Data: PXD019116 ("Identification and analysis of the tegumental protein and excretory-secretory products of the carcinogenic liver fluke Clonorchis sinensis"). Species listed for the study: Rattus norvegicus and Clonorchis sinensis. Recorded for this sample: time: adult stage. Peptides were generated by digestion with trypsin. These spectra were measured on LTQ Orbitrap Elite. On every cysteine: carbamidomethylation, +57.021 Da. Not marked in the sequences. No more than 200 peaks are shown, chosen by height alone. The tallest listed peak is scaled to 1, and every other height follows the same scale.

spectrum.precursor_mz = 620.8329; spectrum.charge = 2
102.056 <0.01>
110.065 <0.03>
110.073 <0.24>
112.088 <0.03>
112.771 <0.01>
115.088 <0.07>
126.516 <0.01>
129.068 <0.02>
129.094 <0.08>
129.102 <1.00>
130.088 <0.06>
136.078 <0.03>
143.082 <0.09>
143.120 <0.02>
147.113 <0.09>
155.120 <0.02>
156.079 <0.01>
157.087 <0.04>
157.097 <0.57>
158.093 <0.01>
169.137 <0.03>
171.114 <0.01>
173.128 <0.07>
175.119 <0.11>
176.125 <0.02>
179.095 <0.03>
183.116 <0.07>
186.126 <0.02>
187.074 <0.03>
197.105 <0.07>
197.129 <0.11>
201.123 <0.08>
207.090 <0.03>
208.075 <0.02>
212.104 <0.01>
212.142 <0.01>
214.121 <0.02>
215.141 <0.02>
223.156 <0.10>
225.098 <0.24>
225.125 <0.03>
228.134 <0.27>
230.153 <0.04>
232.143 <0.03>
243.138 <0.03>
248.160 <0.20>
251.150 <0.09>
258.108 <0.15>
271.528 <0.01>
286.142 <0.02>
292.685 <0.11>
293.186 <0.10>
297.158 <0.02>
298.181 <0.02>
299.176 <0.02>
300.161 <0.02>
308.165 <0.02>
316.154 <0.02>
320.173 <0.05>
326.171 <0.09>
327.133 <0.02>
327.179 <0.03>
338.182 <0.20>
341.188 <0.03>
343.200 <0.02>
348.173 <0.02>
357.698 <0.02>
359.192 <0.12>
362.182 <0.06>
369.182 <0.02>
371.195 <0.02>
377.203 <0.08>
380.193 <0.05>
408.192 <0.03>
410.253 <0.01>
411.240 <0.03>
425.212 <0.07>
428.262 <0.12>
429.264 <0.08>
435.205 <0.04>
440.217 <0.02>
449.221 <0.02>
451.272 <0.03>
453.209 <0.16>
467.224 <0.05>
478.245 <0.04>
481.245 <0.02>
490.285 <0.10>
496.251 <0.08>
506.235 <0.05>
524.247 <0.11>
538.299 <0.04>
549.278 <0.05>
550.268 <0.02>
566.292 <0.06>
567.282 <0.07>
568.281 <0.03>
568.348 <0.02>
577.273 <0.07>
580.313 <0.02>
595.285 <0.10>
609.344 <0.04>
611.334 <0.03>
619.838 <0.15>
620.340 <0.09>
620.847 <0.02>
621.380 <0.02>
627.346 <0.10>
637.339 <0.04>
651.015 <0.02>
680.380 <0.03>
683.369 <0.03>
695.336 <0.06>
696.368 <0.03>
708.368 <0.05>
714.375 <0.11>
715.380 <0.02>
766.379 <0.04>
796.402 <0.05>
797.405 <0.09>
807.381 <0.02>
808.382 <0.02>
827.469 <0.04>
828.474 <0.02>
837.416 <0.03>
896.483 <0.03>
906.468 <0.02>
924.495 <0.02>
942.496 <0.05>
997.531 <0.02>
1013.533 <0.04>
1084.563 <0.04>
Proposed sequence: GVAADLSHIETK
How sure: 99%
Mass error: +4.3 ppm
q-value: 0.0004
Precursor neutral mass: 1239.651 Da
Fragment ions:
y1	147.113
y2	248.160
y3	377.203
y4	490.285
y5	627.346
y6	714.375
y7	827.469
y8	942.496
y9	1013.533
y10	1084.563
b2	157.097
b3	228.134
y1-NH3	130.088
y2-H2O	230.153
y3-H2O	359.192
y6-H2O	696.368
a2	129.102
AA-CO internal	115.088
AA internal	143.082
VA internal	171.114
LS-CO internal	173.128
SH-CO internal	197.105
LS internal	201.123
HI-CO internal	223.156
SH internal	225.098
HI internal	251.150
AAD internal	258.108
LSH-H2O internal	320.173
LSH internal	338.182
HIE-H2O internal	362.182
AADL internal	371.195
HIE internal	380.193
DLSH internal	453.209
SHIE internal	467.224
Imm-E	102.056
Imm-H	110.073
y6+i	715.380
y7+i	828.474